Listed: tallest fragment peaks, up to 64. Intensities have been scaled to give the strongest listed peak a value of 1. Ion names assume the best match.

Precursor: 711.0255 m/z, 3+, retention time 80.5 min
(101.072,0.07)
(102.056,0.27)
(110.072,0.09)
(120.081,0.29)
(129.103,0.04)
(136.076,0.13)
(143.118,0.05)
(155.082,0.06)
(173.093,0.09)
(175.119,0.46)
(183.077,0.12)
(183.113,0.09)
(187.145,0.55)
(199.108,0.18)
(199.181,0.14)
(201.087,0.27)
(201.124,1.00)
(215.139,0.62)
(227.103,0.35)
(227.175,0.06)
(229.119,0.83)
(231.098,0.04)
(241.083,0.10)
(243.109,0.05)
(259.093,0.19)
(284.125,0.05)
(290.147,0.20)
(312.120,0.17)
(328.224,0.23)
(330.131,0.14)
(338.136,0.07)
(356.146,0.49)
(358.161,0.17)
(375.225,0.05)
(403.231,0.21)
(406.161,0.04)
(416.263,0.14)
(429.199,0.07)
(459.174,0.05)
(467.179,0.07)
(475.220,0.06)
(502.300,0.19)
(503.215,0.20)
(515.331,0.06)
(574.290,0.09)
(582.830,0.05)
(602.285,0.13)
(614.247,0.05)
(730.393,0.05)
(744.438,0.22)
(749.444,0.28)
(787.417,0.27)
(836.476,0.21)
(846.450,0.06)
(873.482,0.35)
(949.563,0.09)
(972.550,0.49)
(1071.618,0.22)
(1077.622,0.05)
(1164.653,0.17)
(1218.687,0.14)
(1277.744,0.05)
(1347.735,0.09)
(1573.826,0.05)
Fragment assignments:
y1: 175.119
y2: 290.147
y3: 403.231
y4: 502.300
y5: 744.438
y6: 873.482
y7: 972.550
y8: 1071.618
y9: 1218.687
y10: 1347.735
y12: 1573.826
y12++: 787.417
b2: 229.119
b3: 358.161
b4: 429.199
a2: 201.124
internal EA-CO: 173.093
internal EA-H2O: 183.077
internal EP-CO: 199.108
internal EA: 201.087
internal EP: 227.103
internal EE-CO: 231.098
internal EE-H2O: 241.083
internal EE: 259.093
internal EEA-H2O: 312.120
internal EEA: 330.131
internal EPE-H2O: 338.136
internal EPE: 356.146
internal EEF: 406.161
internal EEAE: 459.174
internal PEEF: 503.215
internal PEEFV: 602.285
immonium E: 102.056
immonium F: 120.081
Match: VEEAEPEEFVVEK(+114.04)VLDR
Confidence: near certain, 99%
Lower-ranked matches: none
Modified residues: a diglycine remnant of ubiquitin on K13; Monoisotopic mass: 2130.0481 Da; Matched intensity: 68%; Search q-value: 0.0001; Protein: Chromobox protein homolog 3 (CBX3, Q13185); Location: 22-38; Taxon: Homo sapiens; Neutral mass: 2130.055 Da; Residues whose order the peaks leave open: V1-E2, P6-E7

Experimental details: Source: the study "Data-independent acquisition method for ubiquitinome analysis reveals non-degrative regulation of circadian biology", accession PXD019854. Sample: Homo sapiens. Conditions of this sample: strain: U2OS; material: cells; treatment: MG132 (proteasome inhibitor); dose: 10 µM; time: 4 h; medium: DMEM with 10% fetal bovine serum; extract: diGly (K-ε-GG) antibody enrichment; fraction: pool P1. Proteins were digested with trypsin. The instrument was Q Exactive, and the fragmentation method was HCD.